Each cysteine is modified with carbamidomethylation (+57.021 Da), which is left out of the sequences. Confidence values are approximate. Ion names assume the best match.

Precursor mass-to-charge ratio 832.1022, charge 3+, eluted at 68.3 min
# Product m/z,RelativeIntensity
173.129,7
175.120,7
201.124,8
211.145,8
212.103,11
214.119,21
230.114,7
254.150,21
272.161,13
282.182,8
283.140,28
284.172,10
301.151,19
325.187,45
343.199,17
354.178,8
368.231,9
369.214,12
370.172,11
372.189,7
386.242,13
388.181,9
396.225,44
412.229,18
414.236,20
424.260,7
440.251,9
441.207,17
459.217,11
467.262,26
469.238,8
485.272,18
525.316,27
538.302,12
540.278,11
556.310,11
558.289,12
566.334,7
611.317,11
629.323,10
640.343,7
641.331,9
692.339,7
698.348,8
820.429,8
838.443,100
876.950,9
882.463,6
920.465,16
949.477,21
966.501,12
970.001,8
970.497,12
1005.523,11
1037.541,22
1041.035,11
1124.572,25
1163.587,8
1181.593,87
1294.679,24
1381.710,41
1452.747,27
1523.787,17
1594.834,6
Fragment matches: 284.17 (y2 +HK) | 412.23 (y4 +GA) | 525.32 (y5 +L) | 640.34 (y6 +D) | 838.44 (y8 +PT) | 966.50 (y9 +Q) | 1037.54 (y10 +A) | 1124.57 (y11 +S) | 1181.59 (y12 +G) | 1294.68 (y13 +L) | 1381.71 (y14 +S) | 1452.75 (y15 +A) | 1523.79 (y16 +A) | 1594.83 (y17 +A) | 876.95 (y19²⁺ +GT) | 920.47 (y20²⁺ +S) | 970.00 (y21²⁺ +V) | 1005.52 (y22²⁺ +A) | 1041.04 (y23²⁺ +A) | 214.12 (b3 +AAA) | 301.15 (b4 +S) | 414.24 (b5 +L) | 485.27 (b6 +A) | 556.31 (b7 +A) | 820.43 (y8-H2O) | 949.48 (y9-NH3) | 1163.59 (y12-H2O) | 283.14 (b4-H2O) | 396.23 (b5-H2O) | 467.26 (b6-H2O) | 538.30 (b7-H2O) | 882.46 (b11-H2O) | 386.24 (a5) | 173.13 (internal SL-CO) | 201.12 (internal SL) | 212.10 (internal AAS-H2O) | 230.11 (internal AAS) | 254.15 (internal ASL-H2O) | 272.16 (internal ASL) | 343.20 (internal AASL) | 970.50 (y21²⁺ M+1)
Putative IDs:
* AAASLAAVSGTAAASLGSAQPTDLGAHK (confidence 99%)
Modifications: none
Formula: C105H176N32O38
Calculated monoisotopic mass: 2493.2823 Da
Precursor mass error: +1.0 ppm
Matched intensity: 77%
Bond coverage: 21 of 27
From protein: Interferon regulatory factor 2-binding protein 2 (IRF2BP2, Q7Z5L9)
Taxon: Homo sapiens

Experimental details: The sample was obtained from Homo sapiens. Sample conditions: treatment: vehicle (DMSO); time: 7 h; method: label-free. Proteolysis: trypsin. For these spectra the fragmentation method was HCD.